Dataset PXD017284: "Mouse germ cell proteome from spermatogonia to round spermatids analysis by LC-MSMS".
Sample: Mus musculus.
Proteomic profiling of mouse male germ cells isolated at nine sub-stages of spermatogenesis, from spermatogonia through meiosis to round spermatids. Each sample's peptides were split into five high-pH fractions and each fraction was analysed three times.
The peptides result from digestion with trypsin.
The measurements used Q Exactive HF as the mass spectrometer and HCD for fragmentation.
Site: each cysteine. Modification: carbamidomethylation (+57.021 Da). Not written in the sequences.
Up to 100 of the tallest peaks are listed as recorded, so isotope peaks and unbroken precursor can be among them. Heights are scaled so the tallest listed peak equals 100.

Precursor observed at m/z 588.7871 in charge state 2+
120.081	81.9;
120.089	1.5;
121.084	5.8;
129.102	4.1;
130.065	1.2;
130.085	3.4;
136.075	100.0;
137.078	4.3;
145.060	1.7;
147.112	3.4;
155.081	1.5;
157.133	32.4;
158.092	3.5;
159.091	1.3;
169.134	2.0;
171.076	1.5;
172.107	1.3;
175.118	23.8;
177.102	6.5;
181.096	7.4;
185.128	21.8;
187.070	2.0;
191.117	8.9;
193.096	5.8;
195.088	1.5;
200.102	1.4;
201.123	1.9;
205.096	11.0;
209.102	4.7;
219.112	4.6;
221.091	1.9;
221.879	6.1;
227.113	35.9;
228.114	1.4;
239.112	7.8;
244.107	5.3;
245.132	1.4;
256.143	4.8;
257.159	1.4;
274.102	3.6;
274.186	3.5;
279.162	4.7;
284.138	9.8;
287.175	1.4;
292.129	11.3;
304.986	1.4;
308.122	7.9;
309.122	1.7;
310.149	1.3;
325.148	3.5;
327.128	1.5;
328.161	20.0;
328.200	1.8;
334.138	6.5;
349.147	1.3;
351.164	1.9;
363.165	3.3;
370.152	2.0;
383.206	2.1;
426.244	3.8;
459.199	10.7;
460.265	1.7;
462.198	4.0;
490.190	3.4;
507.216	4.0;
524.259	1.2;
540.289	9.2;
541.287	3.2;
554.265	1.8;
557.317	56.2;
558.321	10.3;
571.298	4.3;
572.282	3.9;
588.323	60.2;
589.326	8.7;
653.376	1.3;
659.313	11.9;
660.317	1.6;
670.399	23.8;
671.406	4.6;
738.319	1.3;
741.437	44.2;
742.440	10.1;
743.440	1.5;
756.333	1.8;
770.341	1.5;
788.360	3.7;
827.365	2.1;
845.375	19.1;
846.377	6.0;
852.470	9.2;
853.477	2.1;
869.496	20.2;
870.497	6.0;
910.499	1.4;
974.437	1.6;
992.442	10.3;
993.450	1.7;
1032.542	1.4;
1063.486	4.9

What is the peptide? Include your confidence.
LAFGESLMTHA
Match probability: 0.99

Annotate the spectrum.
{"120.08": "F immonium", "121.08": "F immonium M+1", "157.13": "a2", "185.13": "b2", "209.10": "y2-H2O", "227.11": "y2", "228.11": "y2 M+1", "274.10": "int GES", "310.15": "y3-H2O", "328.16": "y3", "334.14": "int FGE", "370.15": "int MTH", "459.20": "y4", "554.27": "y5-H2O", "572.28": "y5", "659.31": "y6", "660.32": "y6 M+1", "770.34": "y7-H2O", "788.36": "y7", "827.37": "y8-H2O", "845.38": "y8", "846.38": "y8 M+1", "974.44": "y9-H2O", "992.44": "y9", "993.45": "y9 M+1", "1063.49": "y10"}

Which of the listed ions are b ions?
b2.